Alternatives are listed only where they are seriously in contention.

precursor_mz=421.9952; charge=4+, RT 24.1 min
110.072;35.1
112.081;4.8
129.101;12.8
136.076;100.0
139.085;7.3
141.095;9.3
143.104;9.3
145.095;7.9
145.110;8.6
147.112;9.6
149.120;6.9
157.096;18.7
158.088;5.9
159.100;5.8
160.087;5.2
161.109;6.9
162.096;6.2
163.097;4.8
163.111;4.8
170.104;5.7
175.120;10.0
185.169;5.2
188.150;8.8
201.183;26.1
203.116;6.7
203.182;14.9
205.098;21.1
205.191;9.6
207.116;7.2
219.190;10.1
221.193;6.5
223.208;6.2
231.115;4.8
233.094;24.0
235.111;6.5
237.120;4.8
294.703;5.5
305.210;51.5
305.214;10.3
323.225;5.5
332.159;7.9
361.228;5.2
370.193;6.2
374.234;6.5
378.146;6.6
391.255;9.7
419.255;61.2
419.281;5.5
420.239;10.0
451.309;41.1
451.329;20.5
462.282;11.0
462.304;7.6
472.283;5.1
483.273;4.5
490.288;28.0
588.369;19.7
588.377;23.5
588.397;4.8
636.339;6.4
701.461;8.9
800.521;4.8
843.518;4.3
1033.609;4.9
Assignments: 136.076 Imm-Y; 419.255 b1; 305.210 tag ion; 451.309 y1; 110.072 Imm-H; 490.288 b2; 588.377 y2; 391.255 a1; 701.461 y3; 332.159 internal TMV; 462.304 a2; 636.339 b3-17; 472.283 b2-18; 800.521 y4
Possible peptides: {"(+304.21)-NAYTMVLHK(+304.21)": "99%"}
Explained intensity: 47%
Cleavages seen: 6 of 8
Source protein: Cullin family profile domain-containing protein (CUL3, A0ABI7YR21)
Observed mass: 1683.952 Da
Order not fixed by the main ion series: Y3-M5

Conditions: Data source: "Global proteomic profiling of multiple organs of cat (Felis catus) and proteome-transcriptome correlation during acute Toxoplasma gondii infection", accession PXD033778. The specimen is from Felis catus. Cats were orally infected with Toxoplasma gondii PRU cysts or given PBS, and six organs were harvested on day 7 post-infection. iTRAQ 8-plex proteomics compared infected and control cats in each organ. The sample: time: 7 days post-infection. Protein digestion was performed with trypsin. Run on TripleTOF 5600.